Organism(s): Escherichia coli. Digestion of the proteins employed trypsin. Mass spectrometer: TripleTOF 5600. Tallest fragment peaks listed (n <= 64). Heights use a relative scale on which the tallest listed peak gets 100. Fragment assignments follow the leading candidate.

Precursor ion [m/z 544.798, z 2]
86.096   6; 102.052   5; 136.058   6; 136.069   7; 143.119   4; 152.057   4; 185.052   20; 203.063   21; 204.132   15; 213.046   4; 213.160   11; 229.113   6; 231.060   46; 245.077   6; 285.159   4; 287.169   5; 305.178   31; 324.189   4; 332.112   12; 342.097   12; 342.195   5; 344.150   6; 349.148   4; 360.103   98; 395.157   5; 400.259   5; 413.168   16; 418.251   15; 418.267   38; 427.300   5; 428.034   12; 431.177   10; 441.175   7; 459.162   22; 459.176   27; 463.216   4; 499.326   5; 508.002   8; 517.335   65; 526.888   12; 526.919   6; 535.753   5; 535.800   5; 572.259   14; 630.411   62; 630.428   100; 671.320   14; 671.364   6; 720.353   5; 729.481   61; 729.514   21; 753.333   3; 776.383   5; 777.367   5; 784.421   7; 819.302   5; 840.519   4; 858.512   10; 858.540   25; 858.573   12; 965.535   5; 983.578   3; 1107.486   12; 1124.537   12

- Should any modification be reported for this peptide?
  No, none.

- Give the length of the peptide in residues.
  10 residues in total.

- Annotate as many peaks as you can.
  y2 204.13
y3 305.18
y4 418.27
y5 517.34
y6 630.41
y7 729.48
y8 858.54
b2 231.06
b3 360.10
b4 459.18
b5 572.26
b6 671.32
b7 784.42
y3-H2O 287.17
y4-H2O 400.26
y5-H2O 499.33
y8-H2O 840.52
b3-H2O 342.10
a2 203.06
a3 332.11
a4 431.18
precursor-H2O²⁺ 535.80
VI internal 213.16
DE internal 245.08
imm. L/I 86.10

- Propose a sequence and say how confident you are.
  * DDEVIVLTGK: near certain, 99%